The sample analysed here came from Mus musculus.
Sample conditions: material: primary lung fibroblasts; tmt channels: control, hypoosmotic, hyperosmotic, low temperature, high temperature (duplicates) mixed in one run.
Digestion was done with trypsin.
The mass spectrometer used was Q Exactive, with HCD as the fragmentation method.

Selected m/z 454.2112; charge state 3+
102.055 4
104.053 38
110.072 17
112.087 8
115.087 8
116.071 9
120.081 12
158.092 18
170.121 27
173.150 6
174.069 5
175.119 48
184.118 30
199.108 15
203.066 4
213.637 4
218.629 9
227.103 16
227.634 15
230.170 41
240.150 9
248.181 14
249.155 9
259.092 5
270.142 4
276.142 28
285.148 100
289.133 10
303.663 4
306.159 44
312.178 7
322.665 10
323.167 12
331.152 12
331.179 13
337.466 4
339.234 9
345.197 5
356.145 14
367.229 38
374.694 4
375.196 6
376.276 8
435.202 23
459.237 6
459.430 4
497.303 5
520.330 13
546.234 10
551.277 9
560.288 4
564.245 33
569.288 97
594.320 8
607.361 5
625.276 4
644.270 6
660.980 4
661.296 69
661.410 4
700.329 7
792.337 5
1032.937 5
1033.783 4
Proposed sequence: [+229.1629]-HSDMPEEMR [99%]
Mods: a TMT 6/10/11-plex tag on the N-terminus; Elemental formula: C52[13C]4H90N15[15N]O19S2; Calculated monoisotopic mass: 1359.6114 Da; Precursor mass error: +0.3 ppm; Share of listed intensity explained: 76%; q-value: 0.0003; Taxon: Mus musculus; Precursor neutral mass: 1359.612 Da; Order taken from the database: none
Peak identities: 102.06 immonium E; 104.05 immonium M; 110.07 immonium H; 112.09 immonium R-NH3; 158.09 y1-NH3; 175.12 y1; 184.12 b1++; 199.11 internal-PE-CO; 203.07 internal-SD; 218.63 b2-H2O++; 227.10 internal-PE; 227.63 b2++; 230.17 tag ion; 259.09 internal-EE; 276.14 b3-H2O++; 285.15 b3++; 289.13 y2-NH3; 306.16 y2; 331.15 y5++; 339.23 a1; 356.15 internal-PEE; 367.23 b1; 435.20 y3; 546.23 y4-H2O; 551.28 b3-H2O; 564.25 y4; 569.29 b3; 644.27 y5-NH3; 661.30 y5; 700.33 b4; 792.34 y6